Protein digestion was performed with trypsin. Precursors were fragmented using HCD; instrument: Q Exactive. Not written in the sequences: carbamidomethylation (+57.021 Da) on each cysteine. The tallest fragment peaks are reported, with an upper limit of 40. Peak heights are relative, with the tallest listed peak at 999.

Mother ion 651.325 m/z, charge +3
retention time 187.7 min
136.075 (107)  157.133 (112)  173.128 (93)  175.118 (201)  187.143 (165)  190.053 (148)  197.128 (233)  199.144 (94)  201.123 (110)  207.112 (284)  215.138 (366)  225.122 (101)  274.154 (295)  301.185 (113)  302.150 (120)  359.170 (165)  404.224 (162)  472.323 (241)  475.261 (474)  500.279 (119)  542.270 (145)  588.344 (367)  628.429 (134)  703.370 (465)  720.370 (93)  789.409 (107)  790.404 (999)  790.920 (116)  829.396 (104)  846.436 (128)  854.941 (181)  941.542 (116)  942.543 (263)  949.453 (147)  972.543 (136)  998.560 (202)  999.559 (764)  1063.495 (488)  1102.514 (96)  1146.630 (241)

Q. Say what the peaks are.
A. y1 +R (175.118), y3 +QT (404.224), y4 +A (475.261), y5 +L (588.344), y6 +D (703.370), y7 +S (790.404), b5 (542.270), b8 +PYF (949.453), b9 +N (1063.495), a2 (207.112), immonium Y (136.075)

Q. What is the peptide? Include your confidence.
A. SFGLHPYFNVSDLAQTR
Assignment confidence: near certain, 99%

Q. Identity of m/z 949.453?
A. Peak at m/z 949.453, assigned b8: the first 8 residues (SFGLHPYF), charge 1+.

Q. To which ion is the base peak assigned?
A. mz=790.404; ion=y7; description=the last 7 residues (SDLAQTR), charge 1+